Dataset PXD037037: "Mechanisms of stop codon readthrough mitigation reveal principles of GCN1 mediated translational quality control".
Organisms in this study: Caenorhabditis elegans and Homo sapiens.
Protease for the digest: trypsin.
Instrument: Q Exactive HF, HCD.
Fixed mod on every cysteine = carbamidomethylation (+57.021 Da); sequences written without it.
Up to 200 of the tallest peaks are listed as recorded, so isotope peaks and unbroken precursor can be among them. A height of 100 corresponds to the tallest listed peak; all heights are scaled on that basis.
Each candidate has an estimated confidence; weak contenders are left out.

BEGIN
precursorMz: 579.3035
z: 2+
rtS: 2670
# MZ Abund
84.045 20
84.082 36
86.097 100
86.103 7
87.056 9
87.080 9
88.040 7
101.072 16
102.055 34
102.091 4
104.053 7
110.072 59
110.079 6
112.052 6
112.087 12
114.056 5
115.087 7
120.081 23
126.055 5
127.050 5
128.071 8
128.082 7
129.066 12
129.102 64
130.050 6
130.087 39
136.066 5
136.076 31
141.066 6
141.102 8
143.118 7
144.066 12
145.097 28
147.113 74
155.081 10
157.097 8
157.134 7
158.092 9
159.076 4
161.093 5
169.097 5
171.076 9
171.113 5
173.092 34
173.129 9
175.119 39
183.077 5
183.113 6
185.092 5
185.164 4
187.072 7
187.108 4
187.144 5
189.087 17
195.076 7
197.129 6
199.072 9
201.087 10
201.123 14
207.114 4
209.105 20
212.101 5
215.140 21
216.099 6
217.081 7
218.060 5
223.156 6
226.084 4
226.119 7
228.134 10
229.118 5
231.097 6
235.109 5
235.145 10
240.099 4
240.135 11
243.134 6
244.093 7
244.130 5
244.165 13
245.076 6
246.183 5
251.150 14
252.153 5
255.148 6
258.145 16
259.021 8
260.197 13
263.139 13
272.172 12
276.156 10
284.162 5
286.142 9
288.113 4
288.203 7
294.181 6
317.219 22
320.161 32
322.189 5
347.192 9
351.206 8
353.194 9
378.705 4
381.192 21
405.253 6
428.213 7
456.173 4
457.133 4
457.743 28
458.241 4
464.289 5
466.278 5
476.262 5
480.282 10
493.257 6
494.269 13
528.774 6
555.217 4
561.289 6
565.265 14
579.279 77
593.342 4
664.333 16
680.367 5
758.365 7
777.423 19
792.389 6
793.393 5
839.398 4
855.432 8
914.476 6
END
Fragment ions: 147.113 y_1 +K, 276.156 y_2 +E, 347.192 y_3 +A, 565.265 y_5 +SM, 664.333 y_6 +V, 777.423 y_7 +L, 914.476 y_8 +H, 457.743 y_8^2, 493.257 y_9^2 +A, 528.774 y_10^2 +A, 173.092 b_2 +TA, 244.130 b_3 +A, 381.192 b_4 +H, 494.269 b_5 +L, 593.342 b_6 +V, 680.367 b_7 +S, 129.102 y_1-H2O, 130.087 y_1-NH3, 258.145 y_2-H2O, 155.081 b_2-H2O, 226.119 b_3-H2O, 476.262 b_5-H2O, 145.097 a_2, 353.194 a_4, 466.278 a_5, 322.189 int. AHL, 84.045 imm(E-H2O), 84.082 imm(K-NH3), 86.097 imm(L/I), 102.055 imm(E), 104.053 imm(M), 110.072 imm(H), 458.241 y_8^2 13C
Shortlist:
1. TAAHLVSMAEK - almost certain
Modified residues: none
Formula: C49H84N14O16S
Calculated monoisotopic mass: 1156.5910 Da
Species: Caenorhabditis elegans
Neutral mass: 1156.592 Da
Residues whose order the peaks leave open: none